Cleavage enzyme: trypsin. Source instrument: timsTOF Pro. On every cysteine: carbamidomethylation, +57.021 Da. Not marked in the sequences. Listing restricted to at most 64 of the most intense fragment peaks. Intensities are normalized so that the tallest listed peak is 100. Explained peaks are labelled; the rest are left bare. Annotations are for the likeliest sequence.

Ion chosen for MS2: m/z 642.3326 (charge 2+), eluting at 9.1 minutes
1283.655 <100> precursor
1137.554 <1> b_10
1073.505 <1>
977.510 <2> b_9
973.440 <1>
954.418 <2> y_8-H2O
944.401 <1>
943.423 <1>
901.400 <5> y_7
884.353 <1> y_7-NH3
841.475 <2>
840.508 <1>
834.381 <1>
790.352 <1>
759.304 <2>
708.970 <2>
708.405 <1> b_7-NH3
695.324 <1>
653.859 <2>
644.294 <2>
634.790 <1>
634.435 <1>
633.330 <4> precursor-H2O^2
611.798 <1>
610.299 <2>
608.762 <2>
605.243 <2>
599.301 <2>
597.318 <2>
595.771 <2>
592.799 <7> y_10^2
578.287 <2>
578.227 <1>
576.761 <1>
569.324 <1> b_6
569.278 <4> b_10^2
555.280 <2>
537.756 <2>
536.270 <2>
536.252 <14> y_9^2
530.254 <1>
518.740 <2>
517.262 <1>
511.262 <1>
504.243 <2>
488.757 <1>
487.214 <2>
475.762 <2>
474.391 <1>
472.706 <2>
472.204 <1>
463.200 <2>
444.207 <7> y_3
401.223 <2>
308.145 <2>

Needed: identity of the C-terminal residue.
Lysine, K.

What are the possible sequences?
VIVAGERDHCK
Assignment confidence: 99%

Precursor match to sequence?
We calculate m/z 642.3299, so the error is +4.2 ppm.

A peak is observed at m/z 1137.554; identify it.
The annotation at m/z 1137.554 is b_10, which stands for the first 10 residues (VIVAGERDHC), charge 1+.

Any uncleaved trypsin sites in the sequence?
The missed-cleavage count is 1, with no cut after R7.

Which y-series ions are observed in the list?
y3, y7, y9 and y10.